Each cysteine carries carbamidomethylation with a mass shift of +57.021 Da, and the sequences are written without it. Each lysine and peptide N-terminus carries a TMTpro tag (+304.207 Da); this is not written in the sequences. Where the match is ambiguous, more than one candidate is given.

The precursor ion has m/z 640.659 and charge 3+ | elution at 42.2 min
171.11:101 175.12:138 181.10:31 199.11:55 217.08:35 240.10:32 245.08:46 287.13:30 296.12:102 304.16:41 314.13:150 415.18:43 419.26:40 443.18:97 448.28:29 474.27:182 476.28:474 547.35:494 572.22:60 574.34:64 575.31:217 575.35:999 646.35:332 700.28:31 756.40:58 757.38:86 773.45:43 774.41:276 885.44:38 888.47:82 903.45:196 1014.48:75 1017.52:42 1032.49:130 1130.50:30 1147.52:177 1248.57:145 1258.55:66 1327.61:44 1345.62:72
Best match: GGGVPTDEEQATGLER (high)
Modifications: only the fixed ones
Calculated mass: 1918.9557 Da
Backbone bonds with an ion: 13 of 15
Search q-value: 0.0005
From protein: Cytochrome c oxidase subunit 5B, mitochondrial (Cox5b, P12075)
Neutral mass: 1918.955 Da
Peaks accounted for:
175.12,y1
304.16,y2
474.27,y4
575.31,y5
646.35,y6
774.41,y7
903.45,y8
1032.49,y9
1147.52,y10
1248.57,y11
1345.62,y12
419.26,b2
476.28,b3
575.35,b4
773.45,b6
888.47,b7
1017.52,b8
287.13,y2-NH3
756.40,y7-H2O
757.38,y7-NH3
885.44,y8-H2O
1014.48,y9-H2O
1130.50,y10-NH3
1327.61,y12-H2O
448.28,a3
547.35,a4
171.11,internal GL
181.10,internal PT-H2O
199.11,internal PT
217.08,internal TD
245.08,internal DE
296.12,internal PTD-H2O
314.13,internal PTD
443.18,internal PTDE
572.22,internal PTDEE
700.28,internal PTDEEQ

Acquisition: The sample was obtained from Rattus norvegicus. The sample: material: hippocampus; time: aged (70 weeks old at start); tmt mix: ethanol gavage and water gavage rats; fraction: 3. Digestion of the proteins employed trypsin. Run on Q Exactive HF.